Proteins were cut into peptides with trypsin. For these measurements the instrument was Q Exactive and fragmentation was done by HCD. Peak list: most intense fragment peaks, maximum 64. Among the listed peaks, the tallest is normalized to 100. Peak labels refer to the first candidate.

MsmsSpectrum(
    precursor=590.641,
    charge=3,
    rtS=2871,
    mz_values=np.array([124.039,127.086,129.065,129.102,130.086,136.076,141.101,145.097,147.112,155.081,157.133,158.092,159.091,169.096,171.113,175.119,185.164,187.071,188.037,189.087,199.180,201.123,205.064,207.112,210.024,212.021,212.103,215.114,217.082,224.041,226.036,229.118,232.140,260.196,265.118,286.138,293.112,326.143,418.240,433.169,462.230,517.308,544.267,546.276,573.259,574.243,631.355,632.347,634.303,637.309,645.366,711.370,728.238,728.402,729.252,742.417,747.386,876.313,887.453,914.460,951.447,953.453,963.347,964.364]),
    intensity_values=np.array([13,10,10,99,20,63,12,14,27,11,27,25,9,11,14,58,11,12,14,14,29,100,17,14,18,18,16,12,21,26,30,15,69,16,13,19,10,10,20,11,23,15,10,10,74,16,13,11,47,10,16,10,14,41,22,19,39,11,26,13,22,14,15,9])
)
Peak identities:
  157.133 a2
  158.092 y1-NH3
  175.119 y1
  215.114 y2-NH3
  232.140 y2
  418.240 y4
  517.308 y5
  544.267 b6
  631.355 y6
  711.370 b8-NH3
  728.402 b8
  914.460 y9
Putative peptide: AIGSQSLAQGEPNVSVGR
Probability: 0.90
Modifications: none | Chemical formula: C73H124N24O27 | Cleavages seen: 8 of 17 | Measured neutral mass: 1768.901 Da